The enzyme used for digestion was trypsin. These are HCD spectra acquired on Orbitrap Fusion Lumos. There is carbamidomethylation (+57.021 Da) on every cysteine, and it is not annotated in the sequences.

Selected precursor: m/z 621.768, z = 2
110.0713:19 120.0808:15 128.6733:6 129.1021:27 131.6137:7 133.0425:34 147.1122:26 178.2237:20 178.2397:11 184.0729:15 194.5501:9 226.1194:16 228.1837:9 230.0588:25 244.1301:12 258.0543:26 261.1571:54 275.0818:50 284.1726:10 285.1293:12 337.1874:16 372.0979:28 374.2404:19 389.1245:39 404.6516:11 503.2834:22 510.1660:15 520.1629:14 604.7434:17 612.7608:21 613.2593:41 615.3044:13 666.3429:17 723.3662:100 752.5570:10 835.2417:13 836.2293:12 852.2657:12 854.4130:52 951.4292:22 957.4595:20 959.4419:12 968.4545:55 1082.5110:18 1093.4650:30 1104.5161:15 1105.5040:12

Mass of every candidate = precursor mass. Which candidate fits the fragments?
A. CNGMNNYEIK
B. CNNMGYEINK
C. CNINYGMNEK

B.

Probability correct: 0.99
Fragment matches: 129.10 -> y1-H2O, 133.04 -> a1, 147.11 -> y1, 244.13 -> y2-NH3, 258.05 -> b2-NH3, 261.16 -> y2, 275.08 -> b2, 372.10 -> b3-NH3, 374.24 -> y3, 389.12 -> b3, 503.28 -> y4, 520.16 -> b4, 612.76 -> prec-H2O^2, 613.26 -> prec-NH3^2, 666.34 -> y5, 723.37 -> y6, 852.27 -> b7-NH3, 854.41 -> y7, 951.43 -> y8-NH3, 968.45 -> y8, 1082.51 -> y9